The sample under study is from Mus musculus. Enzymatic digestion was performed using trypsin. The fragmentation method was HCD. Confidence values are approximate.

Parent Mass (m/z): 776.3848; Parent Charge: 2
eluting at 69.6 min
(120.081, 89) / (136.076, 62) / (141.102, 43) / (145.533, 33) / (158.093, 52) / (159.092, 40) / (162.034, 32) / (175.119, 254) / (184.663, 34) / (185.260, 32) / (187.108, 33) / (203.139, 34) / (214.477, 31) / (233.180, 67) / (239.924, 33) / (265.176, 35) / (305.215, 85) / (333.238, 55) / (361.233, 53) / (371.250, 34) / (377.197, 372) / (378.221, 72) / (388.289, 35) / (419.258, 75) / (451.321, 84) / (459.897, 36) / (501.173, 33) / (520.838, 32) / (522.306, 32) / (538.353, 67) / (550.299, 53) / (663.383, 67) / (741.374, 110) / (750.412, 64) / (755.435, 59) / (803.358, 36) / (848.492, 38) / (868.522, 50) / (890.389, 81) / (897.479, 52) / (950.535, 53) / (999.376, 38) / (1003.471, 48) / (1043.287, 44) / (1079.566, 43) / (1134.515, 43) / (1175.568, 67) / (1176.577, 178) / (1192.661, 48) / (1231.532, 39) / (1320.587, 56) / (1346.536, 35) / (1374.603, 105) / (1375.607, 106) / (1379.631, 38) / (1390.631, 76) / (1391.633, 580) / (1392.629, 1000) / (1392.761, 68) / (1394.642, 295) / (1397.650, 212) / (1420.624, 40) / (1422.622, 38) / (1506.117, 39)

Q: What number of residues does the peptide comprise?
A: 10 residues.

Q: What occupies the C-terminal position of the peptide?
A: The residue is arginine (R).

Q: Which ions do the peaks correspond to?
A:
175.119: y1
377.197: y3
419.258: b1
550.299: b2
663.383: b3
750.412: b4
897.479: b5
1175.568: b7
158.093: y1-NH3
522.306: a2
120.081: Imm-F
136.076: Imm-Y
305.215: whole tag

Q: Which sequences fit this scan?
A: [TMTpro]-NMISFYDMAR
Posterior probability: 0.99
Also possible: none found

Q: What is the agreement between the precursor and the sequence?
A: Error in ppm: +0.3 (calculated m/z 776.3846).

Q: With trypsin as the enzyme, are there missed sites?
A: Count: 0.

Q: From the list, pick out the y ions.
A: y1 and y3.

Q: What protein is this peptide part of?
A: V-type proton ATPase catalytic subunit A (Atp6v1a, P50516), residues 543 to 552.